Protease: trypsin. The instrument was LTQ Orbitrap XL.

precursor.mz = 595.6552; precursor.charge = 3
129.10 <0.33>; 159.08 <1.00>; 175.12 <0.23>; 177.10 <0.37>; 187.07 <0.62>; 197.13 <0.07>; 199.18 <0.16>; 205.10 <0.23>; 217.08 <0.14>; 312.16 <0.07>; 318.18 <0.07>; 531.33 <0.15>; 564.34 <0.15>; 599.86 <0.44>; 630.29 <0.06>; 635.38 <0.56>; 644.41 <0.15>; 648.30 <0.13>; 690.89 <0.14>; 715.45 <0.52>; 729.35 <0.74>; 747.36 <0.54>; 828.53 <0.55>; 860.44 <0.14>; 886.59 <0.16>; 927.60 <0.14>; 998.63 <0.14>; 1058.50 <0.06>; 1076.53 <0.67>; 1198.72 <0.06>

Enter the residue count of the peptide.
Residue count: 17.

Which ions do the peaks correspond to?
y1 +R = 175.12; y4 +LKD = 531.33; y5 +L = 644.41; y6 +A = 715.45; y7 +L = 828.53; y8 +V = 927.60; y9 +A = 998.63; y10^2+ +E = 564.34; y11 +A = 1198.72; y11^2+ = 599.86; y12^2+ +A = 635.38; b2 +DA = 187.07; y13-NH3^2+ = 690.89; a2 = 159.08

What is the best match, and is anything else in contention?
DASNQAAEAVLALLKDR
P(correct): 99%
Also possible: -